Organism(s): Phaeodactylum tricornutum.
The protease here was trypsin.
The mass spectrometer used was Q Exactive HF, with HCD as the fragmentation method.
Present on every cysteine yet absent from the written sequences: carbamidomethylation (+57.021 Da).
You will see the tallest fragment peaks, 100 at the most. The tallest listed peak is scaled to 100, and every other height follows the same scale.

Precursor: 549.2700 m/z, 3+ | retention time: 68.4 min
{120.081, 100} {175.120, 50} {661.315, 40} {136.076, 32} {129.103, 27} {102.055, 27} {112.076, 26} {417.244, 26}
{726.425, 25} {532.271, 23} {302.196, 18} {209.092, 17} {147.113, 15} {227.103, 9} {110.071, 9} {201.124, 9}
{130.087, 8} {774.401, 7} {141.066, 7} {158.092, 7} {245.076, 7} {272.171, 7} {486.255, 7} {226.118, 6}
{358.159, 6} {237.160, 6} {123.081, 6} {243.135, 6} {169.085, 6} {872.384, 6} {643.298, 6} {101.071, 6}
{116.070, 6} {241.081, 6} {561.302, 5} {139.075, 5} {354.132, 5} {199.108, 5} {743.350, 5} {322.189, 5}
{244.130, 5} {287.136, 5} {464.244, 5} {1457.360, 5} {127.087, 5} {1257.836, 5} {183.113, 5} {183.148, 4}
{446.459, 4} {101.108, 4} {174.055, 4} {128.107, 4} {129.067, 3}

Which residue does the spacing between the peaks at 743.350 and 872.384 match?
Between the peaks lies a gap of 129.034, matching glutamate (E), for which the residue mass is 129.043.

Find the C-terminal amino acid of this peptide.
That is arginine (R).

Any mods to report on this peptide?
Nope.

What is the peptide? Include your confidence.
KDEIQEEIEDLER
Match confidence: 99%

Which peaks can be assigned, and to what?
y1 at 175.120 | y3 at 417.244 | y4 at 532.271 | y5 at 661.315 | y6 at 774.401 | b2 at 244.130 | b4 at 486.255 | b6 at 743.350 | b7 at 872.384 | y1-NH3 at 158.092 | y2-NH3 at 287.136 | y5-H2O at 643.298 | b2-H2O at 226.118 | b2-NH3 at 227.103 | a1 at 101.108 | internal DEI at 358.159 | Imm-Q at 101.071 | Imm-E at 102.055